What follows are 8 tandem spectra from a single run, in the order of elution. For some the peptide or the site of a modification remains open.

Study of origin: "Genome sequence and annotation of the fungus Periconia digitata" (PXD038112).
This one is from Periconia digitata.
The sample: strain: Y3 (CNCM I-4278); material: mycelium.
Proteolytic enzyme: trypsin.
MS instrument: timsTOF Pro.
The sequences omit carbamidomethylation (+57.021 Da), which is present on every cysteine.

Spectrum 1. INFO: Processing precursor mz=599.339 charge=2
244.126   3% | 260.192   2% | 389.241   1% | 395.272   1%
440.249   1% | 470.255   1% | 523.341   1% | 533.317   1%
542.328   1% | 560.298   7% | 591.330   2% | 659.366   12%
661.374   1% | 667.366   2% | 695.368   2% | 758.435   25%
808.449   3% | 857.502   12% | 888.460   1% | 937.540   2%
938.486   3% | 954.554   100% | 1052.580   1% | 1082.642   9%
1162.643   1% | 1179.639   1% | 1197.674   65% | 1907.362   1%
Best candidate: DKPVVVNGEIK, probability 0.99
Fragment annotation: b2 at 244.126, y2 at 260.192, y3 at 389.241, b4 at 440.249, y10-NH3(2+) at 533.317, y5 at 560.298, y6 at 659.366, y7 at 758.435, y8 at 857.502, b9 at 938.486, y9 at 954.554, y10 at 1082.642, p at 1197.674

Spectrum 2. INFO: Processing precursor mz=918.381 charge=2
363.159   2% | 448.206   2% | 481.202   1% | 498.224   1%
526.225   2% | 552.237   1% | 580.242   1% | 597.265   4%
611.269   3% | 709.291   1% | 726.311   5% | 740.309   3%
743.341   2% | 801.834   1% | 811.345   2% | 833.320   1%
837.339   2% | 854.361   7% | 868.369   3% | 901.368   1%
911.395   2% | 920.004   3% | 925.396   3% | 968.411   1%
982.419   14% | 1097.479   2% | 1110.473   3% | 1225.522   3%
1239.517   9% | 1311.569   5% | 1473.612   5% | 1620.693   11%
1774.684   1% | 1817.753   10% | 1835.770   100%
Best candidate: TNFYAEQGGQEYDTGR, probability 0.99
Fragment annotation: b3 at 363.159, y4 at 448.206, b4 at 526.225, b5-NH3 at 580.242, b5 at 597.265, y5 at 611.269, b6-NH3 at 709.291, b6 at 726.311, y6 at 740.309, y14-H2O(2+) at 801.834, b7-NH3 at 837.339, b7 at 854.361, y7 at 868.369, b8 at 911.395, y8 at 925.396, b9 at 968.411, y9 at 982.419, y10 at 1110.473, b11 at 1225.522, y11 at 1239.517, y13 at 1473.612, y14 at 1620.693, p at 1835.770

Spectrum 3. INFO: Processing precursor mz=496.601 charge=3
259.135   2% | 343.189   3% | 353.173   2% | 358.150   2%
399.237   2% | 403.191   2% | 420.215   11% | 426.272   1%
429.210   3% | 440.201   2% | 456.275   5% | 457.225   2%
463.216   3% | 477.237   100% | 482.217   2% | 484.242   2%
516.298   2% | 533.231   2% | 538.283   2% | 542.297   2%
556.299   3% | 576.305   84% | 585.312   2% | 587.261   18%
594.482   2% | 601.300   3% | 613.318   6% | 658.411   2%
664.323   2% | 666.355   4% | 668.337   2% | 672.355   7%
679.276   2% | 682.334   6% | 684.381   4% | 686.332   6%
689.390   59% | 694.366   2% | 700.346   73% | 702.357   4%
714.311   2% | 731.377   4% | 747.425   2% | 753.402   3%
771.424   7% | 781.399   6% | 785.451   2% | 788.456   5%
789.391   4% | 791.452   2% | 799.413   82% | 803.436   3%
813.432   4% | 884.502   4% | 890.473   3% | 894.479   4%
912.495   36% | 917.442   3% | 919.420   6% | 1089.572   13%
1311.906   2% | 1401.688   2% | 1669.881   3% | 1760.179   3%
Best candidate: DKVDEIVLVGGSTR, probability 0.90
Fragment annotation: y2-NH3 at 259.135, y4-NH3 at 403.191, y4 at 420.215, internal-VDEI at 457.225, y5 at 477.237, y6 at 576.305, b5 at 587.261, y7-NH3 at 672.355, b6-H2O at 682.334, y7 at 689.390, b6 at 700.346, y8-NH3 at 771.424, b7-H2O at 781.399, y8 at 788.456, b7 at 799.413, a8 at 884.502, b8-H2O at 894.479, b8 at 912.495

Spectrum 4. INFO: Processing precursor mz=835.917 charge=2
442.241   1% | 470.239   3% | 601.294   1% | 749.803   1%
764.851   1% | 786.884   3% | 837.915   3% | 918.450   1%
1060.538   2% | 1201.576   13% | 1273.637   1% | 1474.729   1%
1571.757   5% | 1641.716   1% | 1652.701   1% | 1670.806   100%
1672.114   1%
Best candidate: VPCIPWSGEGVDQVK, probability 0.60
Fragment annotation: b4 at 470.239, y11(2+) at 601.294, y9 at 918.450, y11 at 1201.576, y14 at 1571.757, p at 1670.806

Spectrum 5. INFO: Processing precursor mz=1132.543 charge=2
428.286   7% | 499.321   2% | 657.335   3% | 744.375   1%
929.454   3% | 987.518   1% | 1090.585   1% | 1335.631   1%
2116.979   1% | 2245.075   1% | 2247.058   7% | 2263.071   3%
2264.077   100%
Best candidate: SDIEVLSNASCTTNCLAPLAK, probability 0.90
Fragment annotation: y4 at 428.286, y5 at 499.321, b6 at 657.335, b7 at 744.375, b9 at 929.454, y9 at 987.518, y12 at 1335.631, p at 2264.077

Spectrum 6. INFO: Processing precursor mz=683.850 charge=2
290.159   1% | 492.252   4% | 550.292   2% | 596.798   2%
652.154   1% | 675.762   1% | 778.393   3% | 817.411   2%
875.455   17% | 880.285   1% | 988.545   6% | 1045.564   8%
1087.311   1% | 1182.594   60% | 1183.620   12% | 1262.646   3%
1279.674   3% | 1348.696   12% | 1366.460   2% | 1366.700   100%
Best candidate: SPHGLPLDFLDR, probability 0.99
Fragment annotation: b5 at 492.252, y4 at 550.292, b11(2+) at 596.798, y6 at 778.393, b8 at 817.411, y7 at 875.455, y8 at 988.545, y9 at 1045.564, y11-NH3 at 1262.646, y11 at 1279.674, p at 1366.700

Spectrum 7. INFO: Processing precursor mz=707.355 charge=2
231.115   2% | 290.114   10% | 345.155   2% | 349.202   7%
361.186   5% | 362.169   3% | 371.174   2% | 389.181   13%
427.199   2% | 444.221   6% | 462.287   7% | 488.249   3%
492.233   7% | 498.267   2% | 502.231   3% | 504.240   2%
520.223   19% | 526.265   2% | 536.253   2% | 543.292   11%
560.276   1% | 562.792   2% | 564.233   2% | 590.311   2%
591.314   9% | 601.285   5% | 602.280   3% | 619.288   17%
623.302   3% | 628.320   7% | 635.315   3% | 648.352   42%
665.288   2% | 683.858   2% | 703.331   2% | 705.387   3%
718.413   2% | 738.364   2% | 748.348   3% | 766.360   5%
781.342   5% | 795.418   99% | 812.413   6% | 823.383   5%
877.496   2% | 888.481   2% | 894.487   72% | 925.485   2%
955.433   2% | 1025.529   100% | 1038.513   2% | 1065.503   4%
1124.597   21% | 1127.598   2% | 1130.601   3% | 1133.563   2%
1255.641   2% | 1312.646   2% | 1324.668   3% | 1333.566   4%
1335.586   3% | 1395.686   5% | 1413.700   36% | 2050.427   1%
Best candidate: TGMVMVFGEITTK, probability 0.99
Fragment annotation: internal-MV at 231.115, b3 at 290.114, y3 at 349.202, a4 at 361.186, b4-H2O at 371.174, b4 at 389.181, y4 at 462.287, b5 at 520.223, y10(2+) at 562.792, b6-H2O at 601.285, b6 at 619.288, y11(2+) at 628.320, y6 at 648.352, a7 at 738.364, b7-H2O at 748.348, b7 at 766.360, y7 at 795.418, b8 at 823.383, y8 at 894.487, y9 at 1025.529, b10 at 1065.503, y10 at 1124.597, y11 at 1255.641, y12 at 1312.646, p at 1413.700

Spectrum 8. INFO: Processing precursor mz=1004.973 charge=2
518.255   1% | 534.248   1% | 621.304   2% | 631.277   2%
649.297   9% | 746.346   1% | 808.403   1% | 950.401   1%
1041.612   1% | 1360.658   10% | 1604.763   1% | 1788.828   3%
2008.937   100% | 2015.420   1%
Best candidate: YGPSIMPGGNEEAWPYIK, probability 0.90
Fragment annotation: b5 at 518.255, a6 at 621.304, b6-H2O at 631.277, b6 at 649.297, b7 at 746.346, y12 at 1360.658, y14 at 1604.763, y16 at 1788.828, p at 2008.937